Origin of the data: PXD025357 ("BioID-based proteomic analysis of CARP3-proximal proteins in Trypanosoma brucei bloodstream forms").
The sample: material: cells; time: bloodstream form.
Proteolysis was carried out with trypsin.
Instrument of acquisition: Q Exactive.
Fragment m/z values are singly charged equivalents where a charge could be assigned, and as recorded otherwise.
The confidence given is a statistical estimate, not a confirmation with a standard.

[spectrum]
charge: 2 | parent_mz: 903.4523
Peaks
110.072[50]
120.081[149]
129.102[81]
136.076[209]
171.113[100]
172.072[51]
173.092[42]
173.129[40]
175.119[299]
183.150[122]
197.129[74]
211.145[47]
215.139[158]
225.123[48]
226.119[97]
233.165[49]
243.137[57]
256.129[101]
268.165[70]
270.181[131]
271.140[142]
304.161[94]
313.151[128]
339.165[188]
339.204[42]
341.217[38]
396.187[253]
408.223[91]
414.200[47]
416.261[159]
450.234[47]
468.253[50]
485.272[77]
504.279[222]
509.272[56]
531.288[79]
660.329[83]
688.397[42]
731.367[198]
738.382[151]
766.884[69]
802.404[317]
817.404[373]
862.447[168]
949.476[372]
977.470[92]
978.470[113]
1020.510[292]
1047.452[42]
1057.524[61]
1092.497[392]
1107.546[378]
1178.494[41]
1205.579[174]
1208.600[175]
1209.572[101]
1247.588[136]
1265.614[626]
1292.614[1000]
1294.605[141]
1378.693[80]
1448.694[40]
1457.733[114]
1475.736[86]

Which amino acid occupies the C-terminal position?
It is arginine (R).

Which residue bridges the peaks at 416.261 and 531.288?
The gap amounts to 115.027; the matching residue is aspartate (D) at residue mass 115.027.

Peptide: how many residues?
A total of 18 residues.

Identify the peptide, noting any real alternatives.
ATTGPLGTSAFAAEDLQR
Assignment confidence: 99%
Not ruled out: none

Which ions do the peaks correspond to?
F immonium = 120.081 | int. LG = 171.113 | b2 = 173.092 | y1 = 175.119 | int. PL-CO = 183.150 | int. PL = 211.145 | b3-H2O = 256.129 | int. GPL = 268.165 | b4-H2O = 313.151 | y3 = 416.261 | y4 = 531.288 | y5 = 660.329 | y6 = 731.367 | y14²⁺ = 738.382 | y15²⁺ = 766.884 | y7 = 802.404 | y16²⁺ = 817.404 | y8 = 949.476 | y9 = 1020.510 | b12-H2O = 1057.524 | y10 = 1107.546 | y11 = 1208.600 | y12-H2O = 1247.588 | y12 = 1265.614 | y13 = 1378.693 | y14-H2O = 1457.733 | y14 = 1475.736

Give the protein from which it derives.
Uncharacterized protein (Tb10.389.1070, Q388Y4), residues 348 to 365.